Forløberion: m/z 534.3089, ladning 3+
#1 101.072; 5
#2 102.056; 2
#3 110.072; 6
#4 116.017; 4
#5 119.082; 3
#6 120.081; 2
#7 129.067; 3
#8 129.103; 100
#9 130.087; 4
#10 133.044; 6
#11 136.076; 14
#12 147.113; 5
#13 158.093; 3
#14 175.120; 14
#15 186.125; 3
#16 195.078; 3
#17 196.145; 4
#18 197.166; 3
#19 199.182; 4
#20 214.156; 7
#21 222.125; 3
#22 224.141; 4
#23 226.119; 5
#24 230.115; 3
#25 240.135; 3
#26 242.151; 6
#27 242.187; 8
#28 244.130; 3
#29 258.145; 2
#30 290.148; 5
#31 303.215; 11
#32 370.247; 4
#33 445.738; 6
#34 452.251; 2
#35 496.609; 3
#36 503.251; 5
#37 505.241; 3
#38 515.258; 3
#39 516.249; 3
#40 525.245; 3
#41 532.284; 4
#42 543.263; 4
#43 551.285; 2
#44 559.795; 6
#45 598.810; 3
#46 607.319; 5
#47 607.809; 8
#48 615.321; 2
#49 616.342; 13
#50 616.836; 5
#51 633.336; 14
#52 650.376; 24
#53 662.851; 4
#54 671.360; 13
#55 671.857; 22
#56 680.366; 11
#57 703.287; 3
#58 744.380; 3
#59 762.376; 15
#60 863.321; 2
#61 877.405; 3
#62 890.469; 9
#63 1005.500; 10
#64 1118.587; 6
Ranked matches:
1. LKQLIDKETNDRK - 99%
Modified residues: none | Molecular formula: C68H121N21O23 | Backbone bonds with an ion: 11 of 12
Fragment matches:
#1 101.072; 5 <Q immonium>
#2 102.056; 2 <E immonium>
#3 110.072; 6 <?>
#4 116.017; 4 <?>
#5 119.082; 3 <?>
#6 120.081; 2 <?>
#7 129.067; 3 <?>
#8 129.103; 100 <y1-H2O>
#9 130.087; 4 <y1-NH3>
#10 133.044; 6 <?>
#11 136.076; 14 <?>
#12 147.113; 5 <y1>
#13 158.093; 3 <?>
#14 175.120; 14 <?>
#15 186.125; 3 <?>
#16 195.078; 3 <?>
#17 196.145; 4 <?>
#18 197.166; 3 <?>
#19 199.182; 4 <?>
#20 214.156; 7 <?>
#21 222.125; 3 <?>
#22 224.141; 4 <?>
#23 226.119; 5 <?>
#24 230.115; 3 <?>
#25 240.135; 3 <?>
#26 242.151; 6 <?>
#27 242.187; 8 <b2>
#28 244.130; 3 <?>
#29 258.145; 2 <?>
#30 290.148; 5 <?>
#31 303.215; 11 <y2>
#32 370.247; 4 <b3>
#33 445.738; 6 <y7^2+>
#34 452.251; 2 <?>
#35 496.609; 3 <y12^3+>
#36 503.251; 5 <y8^2+>
#37 505.241; 3 <?>
#38 515.258; 3 <y4-NH3>
#39 516.249; 3 <?>
#40 525.245; 3 <?>
#41 532.284; 4 <y4>
#42 543.263; 4 <?>
#43 551.285; 2 <y9-NH3^2+>
#44 559.795; 6 <y9^2+>
#45 598.810; 3 <?>
#46 607.319; 5 <?>
#47 607.809; 8 <?>
#48 615.321; 2 <y5-H2O>
#49 616.342; 13 <y10^2+>
#50 616.836; 5 <?>
#51 633.336; 14 <y5>
#52 650.376; 24 <?>
#53 662.851; 4 <?>
#54 671.360; 13 <y11-H2O^2+>
#55 671.857; 22 <y11-NH3^2+>
#56 680.366; 11 <y11^2+>
#57 703.287; 3 <?>
#58 744.380; 3 <?>
#59 762.376; 15 <y6>
#60 863.321; 2 <?>
#61 877.405; 3 <?>
#62 890.469; 9 <y7>
#63 1005.500; 10 <y8>
#64 1118.587; 6 <y9>

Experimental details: The sample was taken from Homo sapiens. Experimental condition: material: cell line; strain: OVCA433. Cleaved with trypsin. Precursor fragmentation: HCD.